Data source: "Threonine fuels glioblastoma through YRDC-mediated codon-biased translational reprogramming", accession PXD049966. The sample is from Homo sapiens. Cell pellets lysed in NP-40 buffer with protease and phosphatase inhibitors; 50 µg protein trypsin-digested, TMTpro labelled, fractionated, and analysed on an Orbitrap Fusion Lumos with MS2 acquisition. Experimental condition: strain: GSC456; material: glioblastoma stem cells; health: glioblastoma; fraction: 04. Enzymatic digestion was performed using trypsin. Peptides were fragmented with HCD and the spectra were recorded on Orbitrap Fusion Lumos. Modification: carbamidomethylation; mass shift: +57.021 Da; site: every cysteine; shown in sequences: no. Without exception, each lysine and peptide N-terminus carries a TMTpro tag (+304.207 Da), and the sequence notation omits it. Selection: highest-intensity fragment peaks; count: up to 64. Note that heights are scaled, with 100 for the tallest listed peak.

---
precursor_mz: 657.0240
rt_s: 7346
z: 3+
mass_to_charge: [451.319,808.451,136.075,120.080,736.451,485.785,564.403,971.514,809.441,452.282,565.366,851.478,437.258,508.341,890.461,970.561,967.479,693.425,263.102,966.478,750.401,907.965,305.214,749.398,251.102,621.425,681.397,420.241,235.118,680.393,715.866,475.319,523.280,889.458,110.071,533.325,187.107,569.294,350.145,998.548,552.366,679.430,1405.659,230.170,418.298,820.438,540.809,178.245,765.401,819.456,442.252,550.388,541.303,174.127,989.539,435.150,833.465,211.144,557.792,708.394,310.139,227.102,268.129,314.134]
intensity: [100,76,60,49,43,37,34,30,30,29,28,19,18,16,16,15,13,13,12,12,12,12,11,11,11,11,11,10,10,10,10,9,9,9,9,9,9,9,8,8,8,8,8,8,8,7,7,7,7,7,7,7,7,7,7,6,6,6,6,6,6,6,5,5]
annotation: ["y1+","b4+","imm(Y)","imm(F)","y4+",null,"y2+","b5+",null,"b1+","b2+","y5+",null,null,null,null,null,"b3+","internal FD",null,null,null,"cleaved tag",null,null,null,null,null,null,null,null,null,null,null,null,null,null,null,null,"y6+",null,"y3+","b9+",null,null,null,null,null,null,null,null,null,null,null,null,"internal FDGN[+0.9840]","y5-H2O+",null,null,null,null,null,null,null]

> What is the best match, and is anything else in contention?
FLQDYFDGN[+0.9840]LK, almost certain

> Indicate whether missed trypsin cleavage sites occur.
No missed cleavages.

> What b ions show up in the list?
b1, b2, b3, b4, b5 and b9.

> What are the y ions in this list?
y1, y2, y3, y4, y5 and y6.